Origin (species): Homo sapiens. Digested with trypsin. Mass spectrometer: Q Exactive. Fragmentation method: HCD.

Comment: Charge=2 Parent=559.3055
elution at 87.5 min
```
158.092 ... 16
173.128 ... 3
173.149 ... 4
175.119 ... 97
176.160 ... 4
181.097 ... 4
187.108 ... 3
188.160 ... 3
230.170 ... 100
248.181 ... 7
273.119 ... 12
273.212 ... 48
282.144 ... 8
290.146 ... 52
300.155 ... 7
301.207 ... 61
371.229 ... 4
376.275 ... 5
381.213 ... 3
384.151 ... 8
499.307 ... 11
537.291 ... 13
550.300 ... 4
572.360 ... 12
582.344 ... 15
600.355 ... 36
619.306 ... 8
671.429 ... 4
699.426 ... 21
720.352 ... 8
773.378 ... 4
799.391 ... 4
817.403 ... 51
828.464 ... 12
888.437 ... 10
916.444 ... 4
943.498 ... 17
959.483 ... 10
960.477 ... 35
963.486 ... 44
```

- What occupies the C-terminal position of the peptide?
  R, that is, arginine.

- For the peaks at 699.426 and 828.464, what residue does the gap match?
  That is a gap of 129.038, so it matches glutamate (E) (residue mass 129.043).

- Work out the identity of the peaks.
  y1 +R = 175.119, y2 +D = 290.146, y5 +TVE = 619.306, y6 +T = 720.352, y7 +P = 817.403, b1 +[+229.1629]-A = 301.207, b3 +PT = 499.307, b4 +T = 600.355, b5 +V = 699.426, b6 +E = 828.464, b7 +D = 943.498, y1-NH3 = 158.092, y2-NH3 = 273.119, y7-H2O = 799.391, b4-H2O = 582.344, a1 = 273.212, a4 = 572.360, a5 = 671.429, precursor-H2O^2+ = 550.300, int. PTT-H2O = 282.144, int. PTT = 300.155, whole tag = 230.170

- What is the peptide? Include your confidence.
  [+229.1629]-APTTVEDR (0.99)

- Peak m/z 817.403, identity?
  That's y7 at m/z 817.403, in other words the last 7 residues (PTTVEDR), charge 1+.